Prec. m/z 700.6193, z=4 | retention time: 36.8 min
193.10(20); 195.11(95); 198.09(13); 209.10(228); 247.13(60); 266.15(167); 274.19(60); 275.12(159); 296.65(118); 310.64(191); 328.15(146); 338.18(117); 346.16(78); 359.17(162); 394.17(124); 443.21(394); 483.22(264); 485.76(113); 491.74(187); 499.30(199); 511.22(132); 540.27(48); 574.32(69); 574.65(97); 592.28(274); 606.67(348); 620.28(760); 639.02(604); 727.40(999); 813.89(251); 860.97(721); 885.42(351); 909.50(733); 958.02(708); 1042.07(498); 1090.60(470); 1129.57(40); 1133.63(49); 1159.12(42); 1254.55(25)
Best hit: HAHHHPPAPPPAAGPRLPSEELVQTR
Chance of being right: 0.90
PTMs: none; Chemical formula: C124H191N41O34; Calculated monoisotopic mass: 2798.4477 Da; Error: +0.1 ppm; Share of listed intensity explained: 87%; Cleavages seen: 8 of 25; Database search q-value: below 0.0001; Protein match: Krueppel-like factor 5 (Klf5, Q9Z0Z7); Location: 53-78; Protein's organism: Mus musculus
Marked peaks: {"y16++": 860.97, "y16+++": 574.32, "y17++": 909.50, "y17+++": 606.67, "y18++": 958.02, "y18+++": 639.02, "y20++": 1042.07, "y21++": 1090.60, "y21+++": 727.40, "y22++": 1159.12, "b2": 209.10, "b3": 346.16, "b4": 483.22, "b5": 620.28, "b5++": 310.64, "b6++": 359.17, "b8": 885.42, "b8++": 443.21, "b9++": 491.74, "b10++": 540.27, "b3-H2O": 328.15, "a5": 592.28, "internal PP": 195.11, "internal HH-CO": 247.13, "internal PPA": 266.15, "internal HH": 275.12}

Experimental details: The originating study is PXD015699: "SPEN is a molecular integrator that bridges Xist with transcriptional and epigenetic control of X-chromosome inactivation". The sample was sourced from Mus musculus. Recorded for this sample: material: nuclear extract; extract: GFP-trap immunoprecipitate. Enzyme used for proteolysis: trypsin. Acquired on Q Exactive HF-X with HCD.